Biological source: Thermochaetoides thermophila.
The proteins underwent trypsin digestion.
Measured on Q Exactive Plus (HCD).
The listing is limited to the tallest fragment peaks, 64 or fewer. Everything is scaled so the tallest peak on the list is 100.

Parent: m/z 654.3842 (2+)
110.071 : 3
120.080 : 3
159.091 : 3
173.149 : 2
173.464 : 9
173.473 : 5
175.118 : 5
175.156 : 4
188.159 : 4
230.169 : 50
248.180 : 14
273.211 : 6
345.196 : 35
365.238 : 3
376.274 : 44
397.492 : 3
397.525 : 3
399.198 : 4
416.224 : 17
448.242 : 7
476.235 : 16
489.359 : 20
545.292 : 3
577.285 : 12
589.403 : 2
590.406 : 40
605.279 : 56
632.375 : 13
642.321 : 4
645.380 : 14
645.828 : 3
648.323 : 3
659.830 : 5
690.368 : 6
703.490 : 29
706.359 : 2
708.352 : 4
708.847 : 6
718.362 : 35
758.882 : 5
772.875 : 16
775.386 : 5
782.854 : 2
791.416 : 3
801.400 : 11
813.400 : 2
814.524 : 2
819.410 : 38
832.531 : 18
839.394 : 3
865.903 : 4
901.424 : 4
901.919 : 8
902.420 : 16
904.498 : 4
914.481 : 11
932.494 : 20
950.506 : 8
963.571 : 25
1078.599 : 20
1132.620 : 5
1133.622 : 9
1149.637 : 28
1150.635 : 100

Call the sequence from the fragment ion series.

For precursor m/z 654.3842 and charge 2+: neutral mass 1306.754 Da.

Series: y; read from: C-terminus; start: water plus a proton (19.018):
y1 376.274: +357.256 = K(+229.16)
y2 489.359: +113.085 = L/I
y3 590.406: +101.047 = T
y4 703.490: +113.084 = L/I
y5 832.531: +129.041 = E
y6 963.571: +131.040 = M
From the end of the y ladder to the whole peptide (MH+): 344.19 = D with the terminal +229.16

b series | from N-terminus | start H+ (1.007):
b1 345.196: +344.189 = D with the terminal +229.16
b2 476.235: +131.039 = M
b3 605.279: +129.044 = E
b4 718.362: +113.083 = L/I
b5 819.410: +101.048 = T
b6 932.494: +113.084 = L/I
MH+ less water exceeds the last b ion by 357.26, corresponding to K(+229.16)

The matched peptide is (+229.16)-DMEITIK(+229.16), calculated mass 1306.757 Da. The mass differences alone cannot distinguish L from I.

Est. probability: 99%
Marked peaks: whole tag 230.169 | b1+ 345.196 | y1+ 376.274 | a2+ 448.242 | b2+ 476.235 | y2+ 489.359 | a3+ 577.285 | y3+ 590.406 | b3+ 605.279 | precursor-H2O++ 645.380 | a4+ 690.368 | y4+ 703.490 | b4+ 718.362 | a5+ 791.416 | b5-H2O+ 801.400 | y5-H2O+ 814.524 | b5+ 819.410 | y5+ 832.531 | a6+ 904.498 | b6-H2O+ 914.481 | b6+ 932.494 | y6+ 963.571